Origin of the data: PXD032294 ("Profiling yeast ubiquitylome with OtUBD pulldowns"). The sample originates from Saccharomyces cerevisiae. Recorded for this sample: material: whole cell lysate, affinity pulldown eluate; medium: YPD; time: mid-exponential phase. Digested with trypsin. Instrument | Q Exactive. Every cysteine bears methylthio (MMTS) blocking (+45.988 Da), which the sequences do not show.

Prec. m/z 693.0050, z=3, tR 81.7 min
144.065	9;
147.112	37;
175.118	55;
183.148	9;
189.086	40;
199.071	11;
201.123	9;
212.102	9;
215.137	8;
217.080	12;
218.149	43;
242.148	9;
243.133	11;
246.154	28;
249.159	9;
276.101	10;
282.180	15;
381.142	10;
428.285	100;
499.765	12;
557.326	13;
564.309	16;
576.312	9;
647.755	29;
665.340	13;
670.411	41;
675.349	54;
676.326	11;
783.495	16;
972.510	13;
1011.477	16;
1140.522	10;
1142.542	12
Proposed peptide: DTM[+15.9949]QIHHGNDEILEPLAK (strong)
Elemental formula: C88H141N25O31S
Calculated monoisotopic mass: 2075.9946 Da
Precursor error: -0.7 ppm
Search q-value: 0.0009
Organism: Saccharomyces cerevisiae
Measured neutral mass: 2075.993 Da
Residues whose order the peaks leave open: D1-T2, M3-E11, P15-L16
Peaks accounted for: 147.112: y1 | 189.086: a2 | 199.071: b2-H2O | 201.123: y2-NH3 | 215.137: int(EI-CO) | 217.080: b2 | 218.149: y2 | 242.148: int(QI) | 243.133: int(EI) | 276.101: int(M[+15.9949]Q) | 282.180: int(PLA) | 428.285: y4 | 557.326: y5 | 647.755: b11++ | 670.411: y6 | 783.495: y7